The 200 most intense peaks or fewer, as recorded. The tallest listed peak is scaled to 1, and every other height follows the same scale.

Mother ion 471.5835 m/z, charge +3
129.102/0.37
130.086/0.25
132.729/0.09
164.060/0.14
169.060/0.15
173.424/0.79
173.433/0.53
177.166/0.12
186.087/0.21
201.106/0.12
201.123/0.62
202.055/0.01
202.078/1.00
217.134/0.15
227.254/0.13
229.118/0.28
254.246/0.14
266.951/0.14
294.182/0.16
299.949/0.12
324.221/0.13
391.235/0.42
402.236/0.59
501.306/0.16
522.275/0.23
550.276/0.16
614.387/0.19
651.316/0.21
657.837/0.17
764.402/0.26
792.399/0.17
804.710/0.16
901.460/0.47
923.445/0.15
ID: VGQNIHIEMPFK [0.99]
Modified residues: none | Elemental formula: C64H101N17O17S | Calculated monoisotopic mass: 1411.7282 Da | Precursor mass error: +0.3 ppm | Matched intensity: 26% | Protein's organism: Salmo salar | Measured neutral mass: 1411.729 Da | Residues the ladder does not order: V1-I5, F11-K12
Fragment annotation: 129.102 -> a2, 130.086 -> y1-NH3, 294.182 -> y2, 391.235 -> y3, 522.275 -> y4, 651.316 -> y5, 764.402 -> y6, 901.460 -> y7

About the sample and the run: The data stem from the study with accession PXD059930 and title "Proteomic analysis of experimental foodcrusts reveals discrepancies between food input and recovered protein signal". The digest was prepared with trypsin. The fragmentation method was HCD, and the measurements were made on Orbitrap Fusion.